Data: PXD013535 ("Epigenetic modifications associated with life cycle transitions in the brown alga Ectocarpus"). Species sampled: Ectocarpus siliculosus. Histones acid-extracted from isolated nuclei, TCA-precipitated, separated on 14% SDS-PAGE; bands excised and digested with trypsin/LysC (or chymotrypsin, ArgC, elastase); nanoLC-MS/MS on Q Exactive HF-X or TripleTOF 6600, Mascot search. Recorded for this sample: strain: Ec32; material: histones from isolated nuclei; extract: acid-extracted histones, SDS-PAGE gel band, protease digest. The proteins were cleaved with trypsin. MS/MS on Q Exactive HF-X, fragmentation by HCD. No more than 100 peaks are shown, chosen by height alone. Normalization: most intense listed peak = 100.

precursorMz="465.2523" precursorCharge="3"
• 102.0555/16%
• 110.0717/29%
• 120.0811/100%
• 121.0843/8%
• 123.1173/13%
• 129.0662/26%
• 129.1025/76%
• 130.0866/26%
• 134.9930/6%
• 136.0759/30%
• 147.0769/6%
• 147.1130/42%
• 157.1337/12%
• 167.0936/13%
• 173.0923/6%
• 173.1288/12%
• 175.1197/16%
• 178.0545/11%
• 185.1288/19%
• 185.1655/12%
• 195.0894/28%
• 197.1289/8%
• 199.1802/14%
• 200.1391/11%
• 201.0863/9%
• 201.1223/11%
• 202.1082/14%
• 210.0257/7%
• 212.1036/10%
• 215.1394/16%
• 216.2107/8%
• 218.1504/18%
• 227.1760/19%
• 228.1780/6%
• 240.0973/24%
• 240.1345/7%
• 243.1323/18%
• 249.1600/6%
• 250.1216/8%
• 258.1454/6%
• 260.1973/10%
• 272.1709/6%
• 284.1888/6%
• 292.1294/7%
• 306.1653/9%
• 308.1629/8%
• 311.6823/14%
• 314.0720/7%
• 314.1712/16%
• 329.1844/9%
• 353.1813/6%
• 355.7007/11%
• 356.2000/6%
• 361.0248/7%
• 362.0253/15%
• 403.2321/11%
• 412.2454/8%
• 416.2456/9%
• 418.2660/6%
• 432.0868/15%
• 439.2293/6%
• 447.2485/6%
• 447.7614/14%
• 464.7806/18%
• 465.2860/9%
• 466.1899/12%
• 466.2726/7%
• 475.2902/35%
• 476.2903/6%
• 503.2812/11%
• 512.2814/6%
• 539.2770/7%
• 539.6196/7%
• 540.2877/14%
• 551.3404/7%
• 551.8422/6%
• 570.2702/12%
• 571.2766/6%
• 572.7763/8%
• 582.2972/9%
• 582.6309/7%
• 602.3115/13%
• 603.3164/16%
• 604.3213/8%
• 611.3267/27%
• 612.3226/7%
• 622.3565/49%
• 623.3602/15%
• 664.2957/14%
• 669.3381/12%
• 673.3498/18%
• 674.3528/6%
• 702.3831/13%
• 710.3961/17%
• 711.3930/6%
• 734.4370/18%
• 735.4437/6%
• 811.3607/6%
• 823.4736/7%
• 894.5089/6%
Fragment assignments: 147.1130 y1 +K, 218.1504 y2 +A, 403.2321 y4 +AN, 540.2877 y5 +H, 611.3267 y6 +A, 306.1653 y6^2, 710.3961 y7 +V, 355.7007 y7^2, 823.4736 y8 +L, 412.2454 y8^2, 894.5089 y9 +A, 447.7614 y9^2, 512.2814 y10^2 +E, 129.1025 y1-H2O, 130.0866 y1-NH3, 200.1391 y2-H2O, 201.1223 y2-NH3, 503.2812 y10-H2O^2, 240.0973 b2-H2O, 353.1813 b3-H2O, 102.0555 a1, 314.1712 int(LEA), 110.0717 imm. H, 356.2000 y7^2 isotope, 711.3930 y7 isotope
Best candidate: EQLEALVAHANAK
Est. probability: 99%
Other candidates: none found
Modified residues: none
Formula: C60H100N18O20
Precursor mass error: -0.8 ppm
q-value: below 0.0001
Protein match: LL-diaminopimelate aminotransferase diaminopimelate aminotransferase (DAPAT, D7FJC6)
Location: 259-271
Protein's organism: Ectocarpus siliculosus
Residues the ladder does not order: E1-L3, A10-N11